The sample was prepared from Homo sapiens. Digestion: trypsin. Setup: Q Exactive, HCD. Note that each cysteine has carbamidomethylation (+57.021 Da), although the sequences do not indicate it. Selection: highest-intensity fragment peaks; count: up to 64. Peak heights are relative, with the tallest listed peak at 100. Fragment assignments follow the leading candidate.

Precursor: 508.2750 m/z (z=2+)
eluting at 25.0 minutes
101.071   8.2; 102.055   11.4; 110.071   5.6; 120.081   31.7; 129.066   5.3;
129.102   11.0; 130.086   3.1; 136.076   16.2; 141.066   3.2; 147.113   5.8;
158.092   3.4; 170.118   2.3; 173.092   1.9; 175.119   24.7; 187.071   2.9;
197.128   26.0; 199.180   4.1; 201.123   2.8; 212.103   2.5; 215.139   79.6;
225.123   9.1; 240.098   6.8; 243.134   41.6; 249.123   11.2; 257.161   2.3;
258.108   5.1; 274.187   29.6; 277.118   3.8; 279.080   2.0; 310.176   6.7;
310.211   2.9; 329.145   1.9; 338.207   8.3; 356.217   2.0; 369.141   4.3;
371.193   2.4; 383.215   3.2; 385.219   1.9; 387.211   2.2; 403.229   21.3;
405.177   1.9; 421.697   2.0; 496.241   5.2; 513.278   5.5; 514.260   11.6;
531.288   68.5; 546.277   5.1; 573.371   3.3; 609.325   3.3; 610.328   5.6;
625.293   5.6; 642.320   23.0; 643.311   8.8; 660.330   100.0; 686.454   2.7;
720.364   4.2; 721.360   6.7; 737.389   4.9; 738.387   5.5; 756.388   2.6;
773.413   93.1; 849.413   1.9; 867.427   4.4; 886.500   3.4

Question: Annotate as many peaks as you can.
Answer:
  175.12 y1
  274.19 y2
  403.23 y3
  531.29 y4
  660.33 y5
  773.41 y6
  387.21 y6++
  886.50 y7
  243.13 b2
  356.22 b3
  158.09 y1-NH3
  257.16 y2-NH3
  385.22 y3-H2O
  513.28 y4-H2O
  514.26 y4-NH3
  642.32 y5-H2O
  756.39 y6-NH3
  225.12 b2-H2O
  338.21 b3-H2O
  102.06 a1
  215.14 a2
  240.10 internal EQ-H2O
  258.11 internal EQ
  371.19 internal LEQ
  101.07 immonium Q

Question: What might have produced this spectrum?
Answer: ELLEQEVR
Reliability: 99%
Also possible: -

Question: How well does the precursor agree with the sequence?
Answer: With a calculated m/z of 508.2746, the error comes to +0.9 ppm.

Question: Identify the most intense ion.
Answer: m/z 660.330 is identified as y5, representing the last 5 residues (EQEVR), charge 1+.

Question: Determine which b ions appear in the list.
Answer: b2 and b3.

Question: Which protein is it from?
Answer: FYVE and coiled-coil domain-containing protein 1 (FYCO1, Q9BQS8), residues 502 to 509.